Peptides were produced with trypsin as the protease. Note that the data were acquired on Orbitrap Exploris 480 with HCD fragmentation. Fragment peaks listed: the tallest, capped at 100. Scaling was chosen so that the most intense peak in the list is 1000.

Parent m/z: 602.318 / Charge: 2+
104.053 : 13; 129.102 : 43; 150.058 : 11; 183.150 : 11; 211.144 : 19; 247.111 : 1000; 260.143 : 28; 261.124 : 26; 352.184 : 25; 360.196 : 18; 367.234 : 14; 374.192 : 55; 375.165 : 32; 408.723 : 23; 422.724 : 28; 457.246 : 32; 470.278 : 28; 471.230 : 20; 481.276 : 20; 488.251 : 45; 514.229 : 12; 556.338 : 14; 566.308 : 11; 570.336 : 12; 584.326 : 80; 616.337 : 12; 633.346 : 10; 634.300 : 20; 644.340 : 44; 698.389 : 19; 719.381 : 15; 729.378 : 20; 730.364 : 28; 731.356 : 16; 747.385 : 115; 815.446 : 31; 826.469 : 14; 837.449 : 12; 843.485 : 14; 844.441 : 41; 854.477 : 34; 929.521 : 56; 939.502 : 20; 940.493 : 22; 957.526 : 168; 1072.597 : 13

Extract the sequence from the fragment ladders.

For precursor m/z 602.318 and charge 2+: neutral mass 1202.621 Da.

y ions in order from the C-terminus, measured from water plus a proton (19.018):
y1 150.058: +131.040 = M
y2 247.111: +97.053 = P
y3 360.196: +113.085 = L/I
y4 457.246: +97.050 = P
y5 570.336: +113.090 = L/I
y ion 1072.597: +502.261 = an unread stretch
From the final y ion to the full peptide (MH+): 131.03 = M

The b series is read from the N-terminus and starts from a proton (1.007):
b2 260.143: +259.136 = a mass that would fit K + M
b3 374.192: +114.049 = N
b4 471.230: +97.038 = P
b5 634.300: +163.070 = Y
b6 747.385: +113.085 = L/I
b7 844.441: +97.056 = P
b8 957.526: +113.085 = L/I
Going from the last b ion to the whole peptide (MH+ minus water): 228.09 = a mass that would fit D + L/I, or E + V, or M + P, or N + N

The complement of y 1072.597 lies 128.10 from b 260.143: K

The peptide that matches is MKNPYLPLPM, with a calculated mass of 1202.619 Da. Caveat: nothing in these steps tells L from I.

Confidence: secure
Explained peaks:
ion	m/z
y2+	247.111
b8+	957.526
b6+	747.385
b3+	374.192
internal NPYL	488.251
b7+	844.441
y4+	457.246
internal NPY	375.165
b2+	260.143
b6-NH3+	730.364
b7++	422.724
internal PY	261.124
b8-NH3+	940.493
b4+	471.230
b6-H2O+	729.378
b8-H2O+	939.502
b5+	634.300
internal LP	211.144
y3+	360.196
immonium M	104.053
y9+	1072.597
y5+	570.336
y1+	150.058
internal LP-CO	183.150